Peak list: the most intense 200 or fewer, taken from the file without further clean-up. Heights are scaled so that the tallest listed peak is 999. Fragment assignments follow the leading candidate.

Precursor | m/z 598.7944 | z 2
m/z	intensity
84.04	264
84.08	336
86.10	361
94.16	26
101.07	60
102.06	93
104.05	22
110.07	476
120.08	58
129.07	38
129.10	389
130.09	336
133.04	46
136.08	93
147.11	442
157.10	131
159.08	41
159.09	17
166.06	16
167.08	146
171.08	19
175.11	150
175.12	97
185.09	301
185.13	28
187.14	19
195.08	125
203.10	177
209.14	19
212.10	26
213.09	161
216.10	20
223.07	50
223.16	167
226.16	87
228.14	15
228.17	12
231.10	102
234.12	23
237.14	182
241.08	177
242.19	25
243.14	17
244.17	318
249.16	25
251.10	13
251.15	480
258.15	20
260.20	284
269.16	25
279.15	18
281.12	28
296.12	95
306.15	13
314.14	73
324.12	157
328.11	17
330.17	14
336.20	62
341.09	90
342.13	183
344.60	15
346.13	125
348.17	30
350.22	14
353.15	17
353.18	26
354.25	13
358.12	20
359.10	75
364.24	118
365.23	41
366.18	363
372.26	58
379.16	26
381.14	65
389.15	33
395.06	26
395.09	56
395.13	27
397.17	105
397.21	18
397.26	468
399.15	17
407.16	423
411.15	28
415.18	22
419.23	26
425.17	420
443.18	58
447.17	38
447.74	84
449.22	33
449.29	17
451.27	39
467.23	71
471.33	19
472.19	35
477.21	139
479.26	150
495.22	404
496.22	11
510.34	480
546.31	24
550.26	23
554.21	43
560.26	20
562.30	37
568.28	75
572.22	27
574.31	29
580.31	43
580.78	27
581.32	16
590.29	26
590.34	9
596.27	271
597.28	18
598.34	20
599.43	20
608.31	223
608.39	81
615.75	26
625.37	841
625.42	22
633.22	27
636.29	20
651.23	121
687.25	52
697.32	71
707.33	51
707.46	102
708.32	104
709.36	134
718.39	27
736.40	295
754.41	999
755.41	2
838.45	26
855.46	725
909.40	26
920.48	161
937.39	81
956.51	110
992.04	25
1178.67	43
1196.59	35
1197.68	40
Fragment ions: 84.04 (a1); 84.08 (imm. K-NH3); 86.10 (imm. L/I); 101.07 (imm. Q); 102.06 (imm. E); 110.07 (imm. H); 129.10 (y1-H2O); 130.09 (y1-NH3); 147.11 (y1); 175.11 (internal-TT-CO); 185.09 (internal-TT-H2O); 203.10 (internal-TT); 213.09 (a2); 223.07 (b2-H2O); 223.16 (internal-IH-CO); 231.10 (internal-ET); 241.08 (b2); 242.19 (y2-H2O); 251.15 (internal-IH); 260.20 (y2); 314.14 (a3); 324.12 (b3-H2O); 328.11 (internal-TED-H2O); 342.13 (b3); 346.13 (internal-TED); 364.24 (internal-IHI); 366.18 (internal-DIH); 397.26 (y3); 415.18 (a4); 419.23 (y7-H2O++); 425.17 (b4-H2O); 443.18 (b4); 447.17 (internal-TTED); 479.26 (internal-DIHI); 495.22 (internal-EDIH); 496.22 (internal-EDIH iso1); 510.34 (y4); 554.21 (b5-H2O); 572.22 (b5); 625.37 (y5); 687.25 (b6); 736.40 (y6-H2O); 754.41 (y6); 755.41 (y6 iso1); 855.46 (y7); 909.40 (a8); 937.39 (b8); 956.51 (y8)
Shortlist: {"(-17.03)-QETTEDIHIK": "confident"}
Precursor error: +1.8 ppm | Matched intensity: 67% | Bond coverage: 8 of 9 | From protein: Peptidase, S41 family (TPHV1_300007, A0A0B7H0A6) | Observed mass: 1195.574 Da | Order not shown by the fragments: Q1-E2

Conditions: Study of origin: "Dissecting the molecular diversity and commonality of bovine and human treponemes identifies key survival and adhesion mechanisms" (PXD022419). enzyme=trypsin. Instrument: Q Exactive.